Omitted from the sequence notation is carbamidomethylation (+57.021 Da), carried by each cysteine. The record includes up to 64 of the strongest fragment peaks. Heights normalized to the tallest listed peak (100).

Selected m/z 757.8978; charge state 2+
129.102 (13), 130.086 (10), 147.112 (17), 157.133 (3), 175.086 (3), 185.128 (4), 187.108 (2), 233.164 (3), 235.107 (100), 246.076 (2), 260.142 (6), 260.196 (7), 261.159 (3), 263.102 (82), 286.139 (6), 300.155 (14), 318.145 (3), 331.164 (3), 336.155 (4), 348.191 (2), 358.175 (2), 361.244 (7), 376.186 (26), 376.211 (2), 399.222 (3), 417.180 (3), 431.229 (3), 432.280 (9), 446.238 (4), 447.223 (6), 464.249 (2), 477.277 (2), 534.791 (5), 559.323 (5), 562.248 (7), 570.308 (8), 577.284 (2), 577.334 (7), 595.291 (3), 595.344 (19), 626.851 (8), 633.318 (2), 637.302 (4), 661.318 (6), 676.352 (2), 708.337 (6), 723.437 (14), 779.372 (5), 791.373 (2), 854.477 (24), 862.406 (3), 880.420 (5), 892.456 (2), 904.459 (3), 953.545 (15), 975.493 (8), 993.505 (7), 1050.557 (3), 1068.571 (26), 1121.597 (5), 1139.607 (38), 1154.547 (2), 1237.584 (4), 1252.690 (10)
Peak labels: y1-H2O = 129.102; y1-NH3 = 130.086; y1 = 147.112; LA-CO internal = 157.133; LA internal = 185.128; FL-CO internal = 233.164; a2 = 235.107; MK internal = 260.142; y2 = 260.196; FL internal = 261.159; b2 = 263.102; ADV internal = 286.139; LAD internal = 300.155; YAT-H2O internal = 318.145; YAT internal = 336.155; a3 = 348.191; b3-H2O = 358.175; y3 = 361.244; b3 = 376.186; LADV internal = 399.222; ADVM internal = 417.180; y4 = 432.280; b4 = 447.223; KYAT internal = 464.249; y8(2+) = 477.277; y9(2+) = 534.791; b5 = 562.248; y10(2+) = 570.308; y5-H2O = 577.334; y5 = 595.344; y11(2+) = 626.851; a6 = 633.318; b6 = 661.318; y6 = 723.437; y7 = 854.477; y8 = 953.545; y9-H2O = 1050.557; y9 = 1068.571; y10-H2O = 1121.597; y10 = 1139.607; b10 = 1154.547; b11-H2O = 1237.584; y11 = 1252.690
Candidates:
  DFLADVMKYATIK, confident
Chemical formula: C70H111N15O20S
Error: -2.6 ppm
Backbone bonds with an ion: 11 of 12
Protein: Porin (Fjoh_1779, A5FJ03)
Taxon: Flavobacterium johnsoniae
Observed mass: 1513.781 Da

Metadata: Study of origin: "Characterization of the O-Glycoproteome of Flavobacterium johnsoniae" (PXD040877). Taxon: Flavobacterium johnsoniae UW101. Conditions of this sample: strain: UW101; extract: SDS-PAGE gel bands, trypsin digest. Enzymatic digestion was performed using trypsin. Acquisition was done on Orbitrap Fusion Lumos.